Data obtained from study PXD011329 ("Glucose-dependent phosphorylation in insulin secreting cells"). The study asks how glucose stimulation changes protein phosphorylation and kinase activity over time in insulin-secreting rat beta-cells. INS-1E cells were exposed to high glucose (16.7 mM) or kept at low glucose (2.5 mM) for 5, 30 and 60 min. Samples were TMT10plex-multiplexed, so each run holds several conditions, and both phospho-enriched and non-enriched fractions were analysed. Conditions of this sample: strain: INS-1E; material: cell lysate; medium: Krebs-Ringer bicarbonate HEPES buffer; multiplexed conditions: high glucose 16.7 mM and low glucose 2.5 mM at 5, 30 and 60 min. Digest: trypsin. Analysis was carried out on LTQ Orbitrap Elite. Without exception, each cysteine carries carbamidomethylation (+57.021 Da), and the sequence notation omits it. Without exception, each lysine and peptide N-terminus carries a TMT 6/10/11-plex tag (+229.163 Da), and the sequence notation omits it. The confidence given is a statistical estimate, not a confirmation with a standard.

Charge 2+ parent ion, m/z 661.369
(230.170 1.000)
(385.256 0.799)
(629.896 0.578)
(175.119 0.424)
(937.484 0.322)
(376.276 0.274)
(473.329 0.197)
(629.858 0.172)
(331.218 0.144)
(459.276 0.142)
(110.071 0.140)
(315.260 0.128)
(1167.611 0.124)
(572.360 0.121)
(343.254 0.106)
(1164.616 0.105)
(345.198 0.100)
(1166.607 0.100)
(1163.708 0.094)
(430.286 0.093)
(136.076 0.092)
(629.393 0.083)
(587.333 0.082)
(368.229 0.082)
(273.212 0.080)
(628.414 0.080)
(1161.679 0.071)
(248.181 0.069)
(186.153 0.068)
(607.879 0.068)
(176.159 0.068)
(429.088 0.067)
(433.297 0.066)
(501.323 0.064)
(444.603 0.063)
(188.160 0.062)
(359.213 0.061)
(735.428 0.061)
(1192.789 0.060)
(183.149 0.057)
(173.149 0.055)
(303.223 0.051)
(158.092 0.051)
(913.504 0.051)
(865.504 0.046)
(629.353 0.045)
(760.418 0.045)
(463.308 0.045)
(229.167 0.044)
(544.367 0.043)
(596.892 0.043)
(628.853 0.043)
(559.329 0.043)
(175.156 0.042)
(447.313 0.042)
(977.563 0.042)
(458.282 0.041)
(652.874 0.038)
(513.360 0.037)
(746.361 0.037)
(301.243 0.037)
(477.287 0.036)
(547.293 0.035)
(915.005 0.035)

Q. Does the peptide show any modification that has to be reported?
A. No, none.

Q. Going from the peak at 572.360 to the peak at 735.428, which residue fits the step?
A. They sit 163.068 apart, and that matches tyrosine (Y) (residue mass 163.063).

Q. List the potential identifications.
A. TQIYSDPLR (confidence 99%)

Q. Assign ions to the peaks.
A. 230.170 (cleaved tag), 385.256 (y3), 175.119 (y1), 937.484 (b6), 331.218 (b1), 459.276 (b2), 572.360 (b3), 136.076 (Imm-Y), 368.229 (y3-NH3), 735.428 (b4), 303.223 (a1), 158.092 (y1-NH3), 544.367 (a3)